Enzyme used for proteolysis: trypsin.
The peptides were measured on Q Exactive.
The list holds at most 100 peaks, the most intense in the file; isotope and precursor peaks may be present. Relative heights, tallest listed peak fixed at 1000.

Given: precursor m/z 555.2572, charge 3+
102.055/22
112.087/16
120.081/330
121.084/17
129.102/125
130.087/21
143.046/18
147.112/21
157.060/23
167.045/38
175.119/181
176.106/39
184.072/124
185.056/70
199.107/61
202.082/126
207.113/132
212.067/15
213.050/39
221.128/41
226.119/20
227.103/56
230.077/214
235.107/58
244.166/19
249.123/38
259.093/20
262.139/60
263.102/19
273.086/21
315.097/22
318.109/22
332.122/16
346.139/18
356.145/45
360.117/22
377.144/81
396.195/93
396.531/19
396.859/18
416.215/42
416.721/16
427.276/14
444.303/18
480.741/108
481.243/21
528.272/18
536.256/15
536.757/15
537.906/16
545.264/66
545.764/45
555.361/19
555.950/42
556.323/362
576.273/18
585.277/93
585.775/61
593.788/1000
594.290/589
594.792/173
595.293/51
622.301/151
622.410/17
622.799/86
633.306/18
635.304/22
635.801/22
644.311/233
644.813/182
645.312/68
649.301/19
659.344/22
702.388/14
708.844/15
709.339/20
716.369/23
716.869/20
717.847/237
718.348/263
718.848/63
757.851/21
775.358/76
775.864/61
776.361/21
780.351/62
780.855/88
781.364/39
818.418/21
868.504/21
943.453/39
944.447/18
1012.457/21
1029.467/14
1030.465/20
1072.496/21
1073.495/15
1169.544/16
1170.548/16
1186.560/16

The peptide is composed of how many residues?
The peptide is 13 residues long.

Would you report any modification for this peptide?
The answer is no.

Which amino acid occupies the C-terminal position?
Arginine, i.e. R.

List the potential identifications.
NDFTPEEEEEIRR
P(correct): 0.99

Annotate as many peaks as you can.
ion	m/z
y1	175.119
y3	444.303
y5	702.388
y6^2	416.215
y7^2	480.741
y8^2	545.264
y9	1186.560
y9^2	593.788
y10^2	644.311
y11^2	717.847
y12^2	775.358
b2	230.077
b3	377.144
y3-NH3	427.276
y7-NH3	943.453
y8-NH3	1072.496
y8-H2O^2	536.256
y9-NH3	1169.544
y9-NH3^2	585.277
y10-H2O^2	635.304
y11-H2O^2	708.844
y11-NH3^2	709.339
b2-H2O	212.067
b2-NH3	213.050
b3-NH3	360.117
a2	202.082
int(TP)	199.107
int(FT-CO)	221.128
int(PE)	227.103
int(DF-CO)	235.107
int(FT)	249.123
int(EE)	259.093
int(DF)	263.102
int(PEE)	356.145
immonium E	102.055
immonium R-NH3	112.087
immonium F	120.081
immonium F iso1	121.084
y7^2 iso1	481.243
y8-H2O^2 iso1	536.757
y8^2 iso1	545.764
y9-NH3^2 iso1	585.775
y9^2 iso1	594.290
y9^2 iso2	594.792
y9^2 iso3	595.293
y10-H2O^2 iso1	635.801
y10^2 iso1	644.813
y10^2 iso2	645.312
y11^2 iso1	718.348
y11^2 iso2	718.848
y12^2 iso1	775.864
y12^2 iso2	776.361
y8-NH3 iso1	1073.495
y9-NH3 iso1	1170.548

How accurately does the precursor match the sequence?
m/z calculated: 555.2568. Resulting error: +0.7 ppm.